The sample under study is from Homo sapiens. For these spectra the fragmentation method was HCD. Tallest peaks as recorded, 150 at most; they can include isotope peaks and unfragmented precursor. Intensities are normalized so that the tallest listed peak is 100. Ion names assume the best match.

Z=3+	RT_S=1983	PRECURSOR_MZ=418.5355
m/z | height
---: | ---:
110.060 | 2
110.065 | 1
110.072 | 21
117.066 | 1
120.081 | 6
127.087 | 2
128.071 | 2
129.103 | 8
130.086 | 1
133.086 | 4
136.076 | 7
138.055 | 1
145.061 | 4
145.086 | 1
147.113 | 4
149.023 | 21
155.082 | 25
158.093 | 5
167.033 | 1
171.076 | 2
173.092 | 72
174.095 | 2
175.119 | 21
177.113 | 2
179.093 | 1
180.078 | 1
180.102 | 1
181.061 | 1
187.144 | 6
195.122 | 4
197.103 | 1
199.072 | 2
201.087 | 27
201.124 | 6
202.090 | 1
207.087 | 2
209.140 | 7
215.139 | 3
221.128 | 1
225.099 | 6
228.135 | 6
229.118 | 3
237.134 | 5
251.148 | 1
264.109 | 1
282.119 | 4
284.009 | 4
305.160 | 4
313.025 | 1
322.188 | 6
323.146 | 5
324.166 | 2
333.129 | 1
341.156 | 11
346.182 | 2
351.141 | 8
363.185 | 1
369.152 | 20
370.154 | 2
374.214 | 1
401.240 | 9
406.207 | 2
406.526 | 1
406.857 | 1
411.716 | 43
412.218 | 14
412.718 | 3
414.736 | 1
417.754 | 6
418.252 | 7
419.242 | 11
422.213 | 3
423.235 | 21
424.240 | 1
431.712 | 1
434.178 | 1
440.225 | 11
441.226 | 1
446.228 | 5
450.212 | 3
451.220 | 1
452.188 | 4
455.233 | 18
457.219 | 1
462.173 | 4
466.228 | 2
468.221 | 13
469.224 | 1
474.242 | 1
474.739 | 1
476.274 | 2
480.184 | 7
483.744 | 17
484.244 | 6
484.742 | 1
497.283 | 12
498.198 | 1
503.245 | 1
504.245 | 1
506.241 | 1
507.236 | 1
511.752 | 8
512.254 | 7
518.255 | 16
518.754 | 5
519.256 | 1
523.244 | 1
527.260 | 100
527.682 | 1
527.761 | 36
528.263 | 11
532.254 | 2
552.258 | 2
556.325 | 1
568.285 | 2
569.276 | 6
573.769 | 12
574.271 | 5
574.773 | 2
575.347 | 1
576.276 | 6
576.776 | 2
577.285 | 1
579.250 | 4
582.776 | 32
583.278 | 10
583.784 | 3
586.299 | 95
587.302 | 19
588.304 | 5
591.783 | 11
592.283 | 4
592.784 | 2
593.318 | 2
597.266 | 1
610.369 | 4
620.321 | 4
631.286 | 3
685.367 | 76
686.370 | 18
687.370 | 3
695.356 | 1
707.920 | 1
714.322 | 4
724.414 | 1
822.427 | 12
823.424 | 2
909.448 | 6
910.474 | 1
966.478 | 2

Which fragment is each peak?
y1 at 175.119 | y2 at 322.188 | y3 at 423.235 | y4 at 586.299 | y5 at 685.367 | y6 at 822.427 | y6 2+ at 411.716 | y7 2+ at 455.233 | y8 at 966.478 | y8 2+ at 483.744 | y9 2+ at 527.260 | y10 2+ at 591.783 | b2 at 201.087 | y1-NH3 at 158.093 | y2-NH3 at 305.160 | y3-NH3 at 406.207 | y4-H2O at 568.285 | y4-NH3 at 569.276 | y7-H2O 2+ at 446.228 | y9-H2O 2+ at 518.255 | y10-H2O 2+ at 582.776 | a2 at 173.092 | internal SG-CO at 117.066 | internal SG at 145.061 | internal SH-CO at 197.103 | internal SH-H2O at 207.087 | internal HV-CO at 209.140 | internal SH at 225.099 | internal HV at 237.134 | internal GSH-H2O at 264.109 | internal GSH at 282.119 | internal SHV at 324.166 | internal SGSH at 369.152 | immonium H at 110.072 | immonium F at 120.081 | immonium Y at 136.076 | a2 iso1 at 174.095 | b2 iso1 at 202.090 | internal SGSH iso1 at 370.154 | y6 2+ iso1 at 412.218 | y6 2+ iso2 at 412.718 | y3 iso1 at 424.240 | y8 2+ iso1 at 484.244 | y8 2+ iso2 at 484.742 | y9-H2O 2+ iso1 at 518.754 | y9-H2O 2+ iso2 at 519.256 | y9 2+ iso1 at 527.761 | y9 2+ iso2 at 528.263 | y10-H2O 2+ iso1 at 583.278 | y10-H2O 2+ iso2 at 583.784 | y4 iso1 at 587.302 | y4 iso2 at 588.304 | y10 2+ iso1 at 592.283 | y10 2+ iso2 at 592.784 | y5 iso1 at 686.370 | y5 iso2 at 687.370 | y6 iso1 at 823.424

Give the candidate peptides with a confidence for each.
AESGSHVYTFR, 99%